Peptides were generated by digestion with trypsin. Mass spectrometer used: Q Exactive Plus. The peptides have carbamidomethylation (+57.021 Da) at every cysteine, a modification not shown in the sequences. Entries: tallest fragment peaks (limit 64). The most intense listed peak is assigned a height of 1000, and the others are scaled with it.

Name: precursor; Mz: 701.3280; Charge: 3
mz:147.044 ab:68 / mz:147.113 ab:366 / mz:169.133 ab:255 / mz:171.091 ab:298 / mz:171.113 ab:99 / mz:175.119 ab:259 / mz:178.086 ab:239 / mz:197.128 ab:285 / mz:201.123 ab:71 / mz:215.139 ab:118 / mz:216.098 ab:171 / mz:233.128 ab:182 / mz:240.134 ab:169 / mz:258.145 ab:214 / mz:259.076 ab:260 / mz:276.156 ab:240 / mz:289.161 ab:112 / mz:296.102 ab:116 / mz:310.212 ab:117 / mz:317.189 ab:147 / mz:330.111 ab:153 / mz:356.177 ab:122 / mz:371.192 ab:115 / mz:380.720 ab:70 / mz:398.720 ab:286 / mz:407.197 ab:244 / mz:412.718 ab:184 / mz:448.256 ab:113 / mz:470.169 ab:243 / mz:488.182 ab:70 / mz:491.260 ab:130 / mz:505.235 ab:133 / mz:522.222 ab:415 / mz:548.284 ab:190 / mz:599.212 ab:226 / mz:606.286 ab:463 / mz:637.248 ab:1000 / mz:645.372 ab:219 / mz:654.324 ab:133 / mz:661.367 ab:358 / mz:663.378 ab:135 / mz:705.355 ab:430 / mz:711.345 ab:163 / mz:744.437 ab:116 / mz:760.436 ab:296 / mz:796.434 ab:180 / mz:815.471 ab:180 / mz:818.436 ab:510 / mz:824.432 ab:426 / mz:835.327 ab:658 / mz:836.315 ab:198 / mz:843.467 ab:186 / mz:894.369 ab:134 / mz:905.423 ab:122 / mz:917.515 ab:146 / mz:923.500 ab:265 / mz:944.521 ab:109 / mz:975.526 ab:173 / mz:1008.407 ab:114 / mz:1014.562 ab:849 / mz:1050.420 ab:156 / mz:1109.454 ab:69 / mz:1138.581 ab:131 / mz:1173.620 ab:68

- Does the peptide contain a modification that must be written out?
  Yes, list cyclisation to pyroglutamate on the N-terminus and oxidation on M2.

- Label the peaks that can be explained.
  175.119 = y1, 289.161 = y2, 505.235 = y4, 606.286 = y5, 705.355 = y6, 818.436 = y7, 917.515 = y8, 1014.562 = y9, 259.076 = b2, 330.111 = b3, 488.182 = b5, 470.169 = b5-H2O, 599.212 = b6-H2O, 310.212 = PVL internal

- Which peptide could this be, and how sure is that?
  (pyro)-QM(ox)AGTEGEGEVPVLVTSENR
Confidence: 99%

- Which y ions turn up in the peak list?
  y1, y2, y4, y5, y6, y7, y8 and y9.